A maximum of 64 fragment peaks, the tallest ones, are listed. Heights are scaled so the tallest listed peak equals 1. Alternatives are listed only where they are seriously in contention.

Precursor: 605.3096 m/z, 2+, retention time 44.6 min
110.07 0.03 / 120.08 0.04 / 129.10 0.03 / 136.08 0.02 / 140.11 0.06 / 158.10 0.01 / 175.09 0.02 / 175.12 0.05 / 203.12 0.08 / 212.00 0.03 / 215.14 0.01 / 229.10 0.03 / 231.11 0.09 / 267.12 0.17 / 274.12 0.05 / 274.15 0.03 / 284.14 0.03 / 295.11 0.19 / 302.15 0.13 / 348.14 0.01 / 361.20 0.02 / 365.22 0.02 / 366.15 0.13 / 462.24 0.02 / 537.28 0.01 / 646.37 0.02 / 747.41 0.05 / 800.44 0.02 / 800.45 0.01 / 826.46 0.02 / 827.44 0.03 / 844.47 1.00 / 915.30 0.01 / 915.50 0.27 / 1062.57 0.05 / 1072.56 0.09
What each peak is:
175.12 y(1) +R
361.20 y(2) +W
462.24 y(3) +T
646.37 y(4) +K[+56.0262]
747.41 y(5) +T
844.47 y(6) +P
915.50 y(7) +A
1062.57 y(8) +F
295.11 b(2) +M[+15.9949]F
366.15 b(3) +A
826.46 y(6)-H2O
827.44 y(6)-NH3
231.11 b(2)-CH4SO
302.15 b(3)-CH4SO
348.14 b(3)-H2O
267.12 a(2)
120.08 imm F
Putative peptide: M[+15.9949]FAPTK[+56.0262]TWR
Estimated confidence: fairly high, 90%
Calculated mass: 1208.6012 Da
Precursor mass error: +2.8 ppm
Share of listed intensity explained: 80%
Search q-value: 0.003

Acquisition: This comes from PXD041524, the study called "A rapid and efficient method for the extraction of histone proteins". The biological source of the sample is Saccharomyces cerevisiae. The digesting enzyme was trypsin. Acquisition was done on Q Exactive HF.